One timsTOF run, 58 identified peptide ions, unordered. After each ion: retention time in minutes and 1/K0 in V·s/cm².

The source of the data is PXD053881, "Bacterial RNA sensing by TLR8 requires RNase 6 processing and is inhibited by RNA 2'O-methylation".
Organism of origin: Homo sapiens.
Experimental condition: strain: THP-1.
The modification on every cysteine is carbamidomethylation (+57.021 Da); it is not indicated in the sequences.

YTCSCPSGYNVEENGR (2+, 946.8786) RT 23.4 min; 1/K0 = 1.069
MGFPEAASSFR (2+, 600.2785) RT 52.8 min; 1/K0 = 0.893
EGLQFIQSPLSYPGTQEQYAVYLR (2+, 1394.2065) RT 86.5 min; 1/K0 = 1.407
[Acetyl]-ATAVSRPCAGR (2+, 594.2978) RT 12.7 min; 1/K0 = 0.903
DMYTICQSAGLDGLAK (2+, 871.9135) RT 68.9 min; 1/K0 = 1.090
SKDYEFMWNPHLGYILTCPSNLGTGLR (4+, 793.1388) RT 83.8 min; 1/K0 = 0.941
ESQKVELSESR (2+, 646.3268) RT 8.1 min; 1/K0 = 0.945
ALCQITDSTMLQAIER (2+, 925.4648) RT 75.3 min; 1/K0 = 1.138
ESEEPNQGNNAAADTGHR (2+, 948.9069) RT 6.7 min; 1/K0 = 1.070
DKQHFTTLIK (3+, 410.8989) RT 19.2 min; 1/K0 = 0.753
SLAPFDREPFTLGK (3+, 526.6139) RT 66.1 min; 1/K0 = 0.761
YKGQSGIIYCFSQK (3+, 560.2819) RT 39.8 min; 1/K0 = 0.838
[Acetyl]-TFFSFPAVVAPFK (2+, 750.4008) RT 94.3 min; 1/K0 = 1.002
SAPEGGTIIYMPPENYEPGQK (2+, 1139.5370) RT 64.2 min; 1/K0 = 1.207
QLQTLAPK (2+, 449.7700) RT 15.4 min; 1/K0 = 0.804
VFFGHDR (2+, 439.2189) RT 12.7 min; 1/K0 = 0.815
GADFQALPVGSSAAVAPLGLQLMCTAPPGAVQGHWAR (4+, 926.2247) RT 86.8 min; 1/K0 = 1.167
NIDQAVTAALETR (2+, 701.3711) RT 66.7 min; 1/K0 = 0.974
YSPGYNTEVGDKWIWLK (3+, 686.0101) RT 70.7 min; 1/K0 = 0.864
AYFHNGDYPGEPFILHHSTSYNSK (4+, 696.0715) RT 50.7 min; 1/K0 = 0.934
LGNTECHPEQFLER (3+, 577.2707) RT 36.1 min; 1/K0 = 0.865
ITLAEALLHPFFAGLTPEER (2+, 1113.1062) RT 93.0 min; 1/K0 = 1.324
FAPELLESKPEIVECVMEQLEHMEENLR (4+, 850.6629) RT 95.1 min; 1/K0 = 1.035
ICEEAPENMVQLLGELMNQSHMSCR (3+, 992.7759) RT 91.9 min; 1/K0 = 1.150
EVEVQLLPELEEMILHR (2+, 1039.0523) RT 92.0 min; 1/K0 = 1.276
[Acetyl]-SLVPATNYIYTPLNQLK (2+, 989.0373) RT 89.5 min; 1/K0 = 1.221
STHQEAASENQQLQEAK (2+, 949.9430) RT 7.6 min; 1/K0 = 1.093
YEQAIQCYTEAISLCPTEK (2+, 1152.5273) RT 70.9 min; 1/K0 = 1.275
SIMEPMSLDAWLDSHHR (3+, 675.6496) RT 73.5 min; 1/K0 = 0.922
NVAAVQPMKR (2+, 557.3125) RT 9.4 min; 1/K0 = 0.924
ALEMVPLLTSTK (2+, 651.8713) RT 72.3 min; 1/K0 = 0.955
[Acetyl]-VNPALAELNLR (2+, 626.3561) RT 73.8 min; 1/K0 = 0.951
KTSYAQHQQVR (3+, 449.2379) RT 2.7 min; 1/K0 = 0.793
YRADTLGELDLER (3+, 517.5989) RT 49.0 min; 1/K0 = 0.796
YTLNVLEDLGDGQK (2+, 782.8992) RT 75.2 min; 1/K0 = 1.047
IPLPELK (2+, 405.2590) RT 49.1 min; 1/K0 = 0.758
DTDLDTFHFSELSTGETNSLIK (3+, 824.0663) RT 79.6 min; 1/K0 = 0.972
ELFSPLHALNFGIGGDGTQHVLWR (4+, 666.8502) RT 85.5 min; 1/K0 = 0.994
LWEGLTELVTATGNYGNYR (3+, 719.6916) RT 87.1 min; 1/K0 = 0.996
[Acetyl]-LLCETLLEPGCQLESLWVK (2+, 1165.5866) RT 94.9 min; 1/K0 = 1.284
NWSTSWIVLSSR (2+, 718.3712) RT 76.9 min; 1/K0 = 1.012
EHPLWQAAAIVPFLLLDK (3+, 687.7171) RT 93.0 min; 1/K0 = 0.874
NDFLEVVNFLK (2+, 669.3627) RT 88.5 min; 1/K0 = 0.977
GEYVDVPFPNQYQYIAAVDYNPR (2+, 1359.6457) RT 83.6 min; 1/K0 = 1.343
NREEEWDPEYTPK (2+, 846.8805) RT 29.9 min; 1/K0 = 1.059
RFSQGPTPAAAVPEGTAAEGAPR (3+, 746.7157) RT 34.2 min; 1/K0 = 1.062
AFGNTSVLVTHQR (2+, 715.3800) RT 26.7 min; 1/K0 = 1.047
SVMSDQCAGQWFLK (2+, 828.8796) RT 68.3 min; 1/K0 = 1.052
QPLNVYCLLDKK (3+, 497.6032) RT 61.8 min; 1/K0 = 0.782
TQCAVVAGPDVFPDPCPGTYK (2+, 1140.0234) RT 66.8 min; 1/K0 = 1.229
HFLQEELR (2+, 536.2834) RT 24.8 min; 1/K0 = 0.914
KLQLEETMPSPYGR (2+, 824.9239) RT 46.0 min; 1/K0 = 1.071
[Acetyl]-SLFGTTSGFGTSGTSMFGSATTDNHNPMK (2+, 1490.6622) RT 83.9 min; 1/K0 = 1.434
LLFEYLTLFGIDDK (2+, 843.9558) RT 94.5 min; 1/K0 = 1.078
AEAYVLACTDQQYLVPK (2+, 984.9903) RT 66.8 min; 1/K0 = 1.180
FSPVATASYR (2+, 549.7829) RT 29.5 min; 1/K0 = 0.861
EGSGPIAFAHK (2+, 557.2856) RT 18.3 min; 1/K0 = 0.878
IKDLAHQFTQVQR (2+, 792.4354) RT 28.1 min; 1/K0 = 1.029